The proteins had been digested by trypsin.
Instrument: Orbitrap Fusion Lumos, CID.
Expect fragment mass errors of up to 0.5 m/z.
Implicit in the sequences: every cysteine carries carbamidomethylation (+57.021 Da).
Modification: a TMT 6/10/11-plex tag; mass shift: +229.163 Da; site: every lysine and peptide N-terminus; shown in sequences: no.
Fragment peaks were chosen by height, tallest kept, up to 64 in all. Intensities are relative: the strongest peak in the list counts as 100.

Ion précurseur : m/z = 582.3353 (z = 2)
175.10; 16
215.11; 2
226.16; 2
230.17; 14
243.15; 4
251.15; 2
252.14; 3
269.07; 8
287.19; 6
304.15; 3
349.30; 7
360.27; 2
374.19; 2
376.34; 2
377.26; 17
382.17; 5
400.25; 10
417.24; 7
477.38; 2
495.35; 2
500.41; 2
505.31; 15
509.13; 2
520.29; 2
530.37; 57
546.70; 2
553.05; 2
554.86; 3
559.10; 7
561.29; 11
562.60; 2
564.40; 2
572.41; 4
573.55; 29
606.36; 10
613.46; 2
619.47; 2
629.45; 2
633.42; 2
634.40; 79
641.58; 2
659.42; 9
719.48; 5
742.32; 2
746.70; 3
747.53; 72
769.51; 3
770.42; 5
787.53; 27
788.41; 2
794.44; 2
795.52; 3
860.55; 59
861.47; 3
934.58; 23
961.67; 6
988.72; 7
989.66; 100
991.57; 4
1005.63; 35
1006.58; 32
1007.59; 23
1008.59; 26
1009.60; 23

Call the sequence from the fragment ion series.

From precursor m/z 582.3353 and charge 2+, the neutral mass comes to 1162.656 Da.

y-ion series, C-terminus onward, starting at 19.018 (water plus a proton):
y1 175.10: +156.08 = R
y2 304.15: +129.05 = E
y3 417.24: +113.09 = L/I
y4 530.37: +113.13 = L/I
y5 659.42: +129.05 = E
y6 787.53: +128.11 = Q
Last y ion to whole peptide (MH+): 376.13 = F with the terminal +229.16

Starting from a proton (1.007), the b series reads from the N-terminus:
b1 377.26: +376.25 = F with the terminal +229.16
b2 505.31: +128.05 = Q
b3 634.40: +129.09 = E
b4 747.53: +113.13 = L/I
b5 860.55: +113.02 = L/I
b6 989.66: +129.11 = E
Gap between the last b ion and the whole peptide (MH+, less water): 155.99 = R

matched_peptide = FQEILER; calculated_mass = 1162.655 Da. The masses do not tell L from I, so that choice is not read from the ladders.

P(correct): 99%
What each peak is:
175.10	y1
287.19	y2-NH3
304.15	y2
349.30	a1
377.26	b1
400.25	y3-NH3
417.24	y3
477.38	a2
505.31	b2
530.37	y4
573.55	parent-H2O++
606.36	a3
634.40	b3
659.42	y5
719.48	a4
747.53	b4
769.51	y6-H2O
770.42	y6-NH3
787.53	y6
788.41	y6 iso1
860.55	b5
861.47	b5 iso1
989.66	b6